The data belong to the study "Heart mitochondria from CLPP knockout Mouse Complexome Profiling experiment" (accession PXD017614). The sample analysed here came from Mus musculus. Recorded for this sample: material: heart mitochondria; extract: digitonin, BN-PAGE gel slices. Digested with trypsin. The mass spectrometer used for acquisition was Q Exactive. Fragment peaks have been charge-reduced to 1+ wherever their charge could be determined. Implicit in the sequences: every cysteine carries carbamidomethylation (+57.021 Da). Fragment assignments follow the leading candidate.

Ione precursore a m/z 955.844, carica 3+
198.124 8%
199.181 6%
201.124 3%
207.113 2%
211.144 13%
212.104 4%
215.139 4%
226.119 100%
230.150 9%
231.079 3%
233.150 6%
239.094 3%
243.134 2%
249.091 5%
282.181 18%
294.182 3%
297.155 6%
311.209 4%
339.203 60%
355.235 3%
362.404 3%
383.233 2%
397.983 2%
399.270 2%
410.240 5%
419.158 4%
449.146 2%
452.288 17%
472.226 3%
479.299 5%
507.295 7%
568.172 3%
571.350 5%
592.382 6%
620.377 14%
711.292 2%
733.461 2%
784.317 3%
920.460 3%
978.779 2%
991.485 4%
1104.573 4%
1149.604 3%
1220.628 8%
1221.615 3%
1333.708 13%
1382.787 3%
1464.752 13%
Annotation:
| m/z | ion |
|---|---|
| 233.150 | y2+ |
| 571.350 | y5+ |
| 230.150 | b2+ |
| 1149.604 | b10+ |
| 1220.628 | b11+ |
| 1333.708 | b12+ |
| 1464.752 | b13+ |
| 215.139 | y2-H2O+ |
Candidates:
#1 TKPNLM(+15.99)FSTLAIMSTM(+15.99)TLPLAPQLIT: 0.85
#2 TKPNLM(+15.99)FSTLAIM(+15.99)STMTLPLAPQLIT: 0.05
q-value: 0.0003; Neutral mass: 2864.510 Da; Residues the ladder does not order: T1-K2, P3-L10, S14-A21, P22-L24, I25-T26